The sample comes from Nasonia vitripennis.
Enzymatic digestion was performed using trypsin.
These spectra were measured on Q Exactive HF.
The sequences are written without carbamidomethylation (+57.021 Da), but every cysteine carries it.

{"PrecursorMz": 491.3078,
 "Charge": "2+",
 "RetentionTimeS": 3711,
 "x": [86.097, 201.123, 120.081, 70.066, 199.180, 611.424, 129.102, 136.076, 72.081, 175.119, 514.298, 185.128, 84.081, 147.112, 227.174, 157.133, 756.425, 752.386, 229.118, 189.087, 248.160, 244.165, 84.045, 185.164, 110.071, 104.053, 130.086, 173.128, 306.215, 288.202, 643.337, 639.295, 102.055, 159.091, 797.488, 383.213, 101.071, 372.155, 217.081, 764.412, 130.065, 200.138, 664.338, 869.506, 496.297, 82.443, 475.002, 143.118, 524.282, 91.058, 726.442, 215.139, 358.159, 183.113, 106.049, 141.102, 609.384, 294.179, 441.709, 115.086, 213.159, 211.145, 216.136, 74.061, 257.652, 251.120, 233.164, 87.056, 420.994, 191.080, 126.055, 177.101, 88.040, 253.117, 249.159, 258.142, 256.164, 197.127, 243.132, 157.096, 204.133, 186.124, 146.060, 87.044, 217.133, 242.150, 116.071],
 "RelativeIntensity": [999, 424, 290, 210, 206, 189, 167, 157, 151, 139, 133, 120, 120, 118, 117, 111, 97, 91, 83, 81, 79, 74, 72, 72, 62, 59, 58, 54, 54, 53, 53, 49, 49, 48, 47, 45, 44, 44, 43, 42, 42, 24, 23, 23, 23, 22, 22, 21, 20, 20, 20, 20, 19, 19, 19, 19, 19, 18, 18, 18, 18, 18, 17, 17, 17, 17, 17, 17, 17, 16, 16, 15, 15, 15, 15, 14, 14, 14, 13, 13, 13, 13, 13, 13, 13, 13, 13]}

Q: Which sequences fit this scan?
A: LAADPLILR
Match probability: 0.99

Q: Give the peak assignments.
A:
70.07 → imm. P
86.10 → imm. L/I
88.04 → imm. D
157.13 → a2+
175.12 → y1+
185.13 → b2+
256.16 → b3+
288.20 → y2+
306.22 → y5++
611.42 → y5+
726.44 → y6+
797.49 → y7+

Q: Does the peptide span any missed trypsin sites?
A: Count: 0.

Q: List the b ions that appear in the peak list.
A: b2 and b3.

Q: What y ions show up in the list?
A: y1, y2, y5, y6 and y7.